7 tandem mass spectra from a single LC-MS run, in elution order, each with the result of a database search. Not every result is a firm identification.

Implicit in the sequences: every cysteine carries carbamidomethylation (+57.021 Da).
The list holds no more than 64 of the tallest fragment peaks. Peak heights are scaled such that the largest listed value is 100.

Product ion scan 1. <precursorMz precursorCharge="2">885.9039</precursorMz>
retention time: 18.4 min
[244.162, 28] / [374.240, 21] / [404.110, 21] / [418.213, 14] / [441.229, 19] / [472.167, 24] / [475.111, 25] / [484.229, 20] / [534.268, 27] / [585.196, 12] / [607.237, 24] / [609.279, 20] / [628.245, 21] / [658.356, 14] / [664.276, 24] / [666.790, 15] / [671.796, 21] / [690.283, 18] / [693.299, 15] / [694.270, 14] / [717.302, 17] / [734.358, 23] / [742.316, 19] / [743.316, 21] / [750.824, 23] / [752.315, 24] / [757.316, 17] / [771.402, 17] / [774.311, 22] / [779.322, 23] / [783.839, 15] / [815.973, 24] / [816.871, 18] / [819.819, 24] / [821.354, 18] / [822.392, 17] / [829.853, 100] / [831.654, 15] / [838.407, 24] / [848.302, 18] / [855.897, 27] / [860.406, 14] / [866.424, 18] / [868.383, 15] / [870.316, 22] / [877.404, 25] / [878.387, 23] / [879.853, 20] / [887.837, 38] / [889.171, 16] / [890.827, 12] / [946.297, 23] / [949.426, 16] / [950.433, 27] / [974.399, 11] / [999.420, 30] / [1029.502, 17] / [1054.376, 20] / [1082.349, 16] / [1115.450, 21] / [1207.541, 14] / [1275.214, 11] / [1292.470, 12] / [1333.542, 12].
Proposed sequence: PGPGHYNVSEAQCNIK (60%)
Assignments: 534.268: y4 | 877.404: precursor-NH3++ | 374.240: y3 | 609.279: b6 | 690.283: b13-H2O++ | 822.392: b8 | 949.426: y8

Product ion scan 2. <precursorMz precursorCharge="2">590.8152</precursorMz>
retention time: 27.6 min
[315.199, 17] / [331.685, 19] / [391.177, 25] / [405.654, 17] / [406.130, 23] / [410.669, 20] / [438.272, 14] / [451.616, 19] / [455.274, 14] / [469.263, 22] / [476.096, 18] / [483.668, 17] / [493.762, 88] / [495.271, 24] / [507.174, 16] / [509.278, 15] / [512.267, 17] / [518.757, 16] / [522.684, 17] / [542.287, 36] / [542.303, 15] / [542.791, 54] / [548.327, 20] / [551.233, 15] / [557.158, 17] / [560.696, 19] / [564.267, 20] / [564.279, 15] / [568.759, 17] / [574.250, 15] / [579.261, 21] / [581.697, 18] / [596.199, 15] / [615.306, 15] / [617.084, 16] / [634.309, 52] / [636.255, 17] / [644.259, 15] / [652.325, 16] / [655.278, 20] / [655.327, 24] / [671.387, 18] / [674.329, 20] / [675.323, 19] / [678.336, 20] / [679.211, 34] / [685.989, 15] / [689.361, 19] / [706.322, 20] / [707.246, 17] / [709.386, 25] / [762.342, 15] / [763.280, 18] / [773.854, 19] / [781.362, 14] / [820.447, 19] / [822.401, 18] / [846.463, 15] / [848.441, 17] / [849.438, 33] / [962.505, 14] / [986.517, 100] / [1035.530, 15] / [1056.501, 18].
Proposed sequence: PPPGEGVTLWK (65%)
Assignments: 986.517: y9 | 493.762: y9++ | 634.309: b7 | 542.287: y10++ | 820.447: a9 | 848.441: b9

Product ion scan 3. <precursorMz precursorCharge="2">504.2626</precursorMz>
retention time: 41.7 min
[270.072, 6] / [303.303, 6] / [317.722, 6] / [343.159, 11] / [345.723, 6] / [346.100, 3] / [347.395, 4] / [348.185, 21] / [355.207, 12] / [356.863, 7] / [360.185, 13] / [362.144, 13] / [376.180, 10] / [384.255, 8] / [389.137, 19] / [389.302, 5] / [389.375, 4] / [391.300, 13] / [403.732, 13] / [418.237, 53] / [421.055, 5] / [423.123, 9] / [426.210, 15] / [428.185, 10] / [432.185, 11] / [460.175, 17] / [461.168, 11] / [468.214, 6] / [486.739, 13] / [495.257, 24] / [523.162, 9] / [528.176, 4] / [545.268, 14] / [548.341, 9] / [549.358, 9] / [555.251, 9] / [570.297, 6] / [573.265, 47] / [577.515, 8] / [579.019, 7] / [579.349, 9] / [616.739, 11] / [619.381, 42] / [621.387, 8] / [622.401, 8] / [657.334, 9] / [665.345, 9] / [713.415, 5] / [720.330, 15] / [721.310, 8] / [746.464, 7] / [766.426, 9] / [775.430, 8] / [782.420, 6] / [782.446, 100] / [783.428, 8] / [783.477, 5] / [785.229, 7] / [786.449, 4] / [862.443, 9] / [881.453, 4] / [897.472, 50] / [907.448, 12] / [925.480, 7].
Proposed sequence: QD[Dehydrated]YALFLR (65%)
Assignments: 782.446: y6 | 418.237: y3-NH3 | 573.265: b5 | 619.381: y5 | 495.257: precursor-H2O++ | 348.185: int. YAL | 389.137: b3 | 460.175: b4 | 720.330: b6 | 545.268: a5 | 432.185: a4 | 555.251: b5-H2O | 548.341: y4 | 862.443: y7-NH3

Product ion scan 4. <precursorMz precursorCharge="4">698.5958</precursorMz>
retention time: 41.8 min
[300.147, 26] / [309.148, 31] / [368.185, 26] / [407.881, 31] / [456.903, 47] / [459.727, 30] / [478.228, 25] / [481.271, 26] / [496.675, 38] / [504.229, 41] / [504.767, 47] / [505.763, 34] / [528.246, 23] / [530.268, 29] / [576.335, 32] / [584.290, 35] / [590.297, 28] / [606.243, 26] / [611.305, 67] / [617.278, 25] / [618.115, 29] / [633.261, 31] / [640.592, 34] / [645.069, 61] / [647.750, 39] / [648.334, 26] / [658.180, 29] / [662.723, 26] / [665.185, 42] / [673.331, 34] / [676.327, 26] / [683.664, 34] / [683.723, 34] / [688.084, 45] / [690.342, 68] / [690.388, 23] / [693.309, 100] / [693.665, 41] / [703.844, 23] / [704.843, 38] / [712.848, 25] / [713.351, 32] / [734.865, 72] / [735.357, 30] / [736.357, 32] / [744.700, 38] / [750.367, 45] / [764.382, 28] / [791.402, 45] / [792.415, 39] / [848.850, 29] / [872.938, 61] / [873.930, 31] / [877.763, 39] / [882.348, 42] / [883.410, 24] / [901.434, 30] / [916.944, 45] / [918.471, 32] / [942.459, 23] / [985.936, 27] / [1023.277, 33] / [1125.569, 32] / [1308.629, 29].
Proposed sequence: TPQSIYGK[Carbamyl]EYITFPDHRPDQISR (30%)
Assignments: 734.865: y12++ | 690.342: b6 | 872.938: y14++ | 504.767: y8++ | 791.402: y13++ | 673.331: y22++++ | 713.351: b12++ isotope | 918.471: b8 | 901.434: b8-NH3 | 712.848: b12++ | 883.410: b15-H2O++ | 703.844: b12-H2O++

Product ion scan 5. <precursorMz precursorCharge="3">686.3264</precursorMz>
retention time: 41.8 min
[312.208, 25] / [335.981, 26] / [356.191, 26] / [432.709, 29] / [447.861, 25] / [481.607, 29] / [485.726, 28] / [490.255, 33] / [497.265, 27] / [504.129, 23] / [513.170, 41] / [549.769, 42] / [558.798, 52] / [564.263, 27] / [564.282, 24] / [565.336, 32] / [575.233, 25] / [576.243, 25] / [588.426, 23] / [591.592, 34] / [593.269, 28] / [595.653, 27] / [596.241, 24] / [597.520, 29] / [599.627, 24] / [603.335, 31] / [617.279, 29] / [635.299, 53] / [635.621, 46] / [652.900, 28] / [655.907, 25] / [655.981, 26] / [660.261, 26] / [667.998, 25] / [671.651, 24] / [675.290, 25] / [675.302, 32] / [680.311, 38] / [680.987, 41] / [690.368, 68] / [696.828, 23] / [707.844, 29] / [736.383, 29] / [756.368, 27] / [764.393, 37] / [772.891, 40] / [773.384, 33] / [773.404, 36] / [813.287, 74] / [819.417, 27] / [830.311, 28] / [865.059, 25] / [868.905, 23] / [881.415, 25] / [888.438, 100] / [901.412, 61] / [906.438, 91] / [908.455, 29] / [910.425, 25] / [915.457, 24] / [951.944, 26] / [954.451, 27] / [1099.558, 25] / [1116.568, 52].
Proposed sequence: GPT[Dehydrated]DCGWGKPISESLESVR (55%); alternatively GPTD[Dehydrated]CGWGKPISESLESVR (30%)
Localization is not certain.
Assignments for the leading candidate: 888.438: y8-H2O | 906.438: y8 | 813.287: b8 | 690.368: y6 | 901.412: y16-H2O++ | 558.798: y10++ | 1116.568: y10 | 513.170: b5 | 772.891: y14++ | 680.311: precursor-H2O+++ | 764.393: y14-NH3++ | 490.255: y4 | 675.302: b13-H2O++ | 603.335: y5 | 819.417: y7 | 951.944: y17++ | 1099.558: y10-NH3 | 910.425: y16++

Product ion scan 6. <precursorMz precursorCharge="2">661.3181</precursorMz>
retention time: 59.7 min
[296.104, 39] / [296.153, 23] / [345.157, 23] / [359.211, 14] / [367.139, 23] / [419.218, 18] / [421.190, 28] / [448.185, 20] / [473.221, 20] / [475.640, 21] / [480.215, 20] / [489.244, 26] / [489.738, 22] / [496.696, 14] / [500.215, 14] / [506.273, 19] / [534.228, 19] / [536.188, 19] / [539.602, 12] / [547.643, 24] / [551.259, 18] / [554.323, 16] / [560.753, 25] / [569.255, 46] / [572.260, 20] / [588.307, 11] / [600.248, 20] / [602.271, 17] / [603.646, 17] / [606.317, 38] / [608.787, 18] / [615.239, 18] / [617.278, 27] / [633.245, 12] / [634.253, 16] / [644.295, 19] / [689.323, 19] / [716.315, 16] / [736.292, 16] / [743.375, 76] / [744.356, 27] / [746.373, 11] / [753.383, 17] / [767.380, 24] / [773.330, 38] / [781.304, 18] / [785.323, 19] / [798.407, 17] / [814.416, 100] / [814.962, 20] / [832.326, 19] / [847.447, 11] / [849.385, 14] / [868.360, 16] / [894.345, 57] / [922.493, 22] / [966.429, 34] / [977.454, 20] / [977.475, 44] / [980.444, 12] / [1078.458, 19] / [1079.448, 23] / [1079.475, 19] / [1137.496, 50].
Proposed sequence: ALCYAHTFNPK (99%)
PTMs: only the fixed ones
Assignments: 814.416: y7 | 743.375: y6 | 1137.496: y9 | 569.255: y9++ | 977.475: y8 | 606.317: y5 | 617.278: y10-NH3++ | 489.244: y8++ | 560.753: y9-NH3++ | 345.157: b3 | 1078.458: b9 | 716.315: b6 | 588.307: y5-H2O

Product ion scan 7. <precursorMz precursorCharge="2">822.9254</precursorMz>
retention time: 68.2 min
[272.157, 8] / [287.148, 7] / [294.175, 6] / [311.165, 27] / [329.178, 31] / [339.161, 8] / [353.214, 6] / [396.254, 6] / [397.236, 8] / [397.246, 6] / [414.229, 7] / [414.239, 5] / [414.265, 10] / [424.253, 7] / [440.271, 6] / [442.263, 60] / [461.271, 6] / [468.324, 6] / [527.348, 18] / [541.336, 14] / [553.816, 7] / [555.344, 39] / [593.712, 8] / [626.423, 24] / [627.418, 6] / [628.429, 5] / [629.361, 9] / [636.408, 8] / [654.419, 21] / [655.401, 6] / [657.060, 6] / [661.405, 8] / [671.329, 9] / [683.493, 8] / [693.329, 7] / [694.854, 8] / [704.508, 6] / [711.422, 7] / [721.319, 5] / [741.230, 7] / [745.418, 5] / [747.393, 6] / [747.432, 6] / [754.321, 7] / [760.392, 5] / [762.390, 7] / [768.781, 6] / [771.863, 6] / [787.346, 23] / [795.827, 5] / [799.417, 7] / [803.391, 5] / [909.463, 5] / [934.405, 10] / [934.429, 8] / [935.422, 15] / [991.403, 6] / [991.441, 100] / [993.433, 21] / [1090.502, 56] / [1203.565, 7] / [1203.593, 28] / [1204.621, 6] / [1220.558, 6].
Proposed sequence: GISALIVGFDDDGIPR (90%)
PTMs: none
Assignments: 991.441: y9 | 442.263: b5 | 1090.502: y10 | 555.344: b6 | 329.178: b4 | 1203.593: b12 | 311.165: b4-H2O | 626.423: a7 | 787.346: y7 | 654.419: b7 | 527.348: a6 | 414.265: a5 | 636.408: b7-H2O | 272.157: int. ISA | 934.429: y8 | 424.253: b5-H2O | 711.422: b8

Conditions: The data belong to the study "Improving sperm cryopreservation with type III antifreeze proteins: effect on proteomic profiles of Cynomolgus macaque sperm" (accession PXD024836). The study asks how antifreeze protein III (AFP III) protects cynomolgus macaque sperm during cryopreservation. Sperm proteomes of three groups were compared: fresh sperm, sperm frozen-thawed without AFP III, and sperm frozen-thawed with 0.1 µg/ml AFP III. Experimental condition: organism: Macaca fascicularis; material: sperm. Protease for the digest: trypsin. Tandem mass spectra were obtained on timsTOF Pro.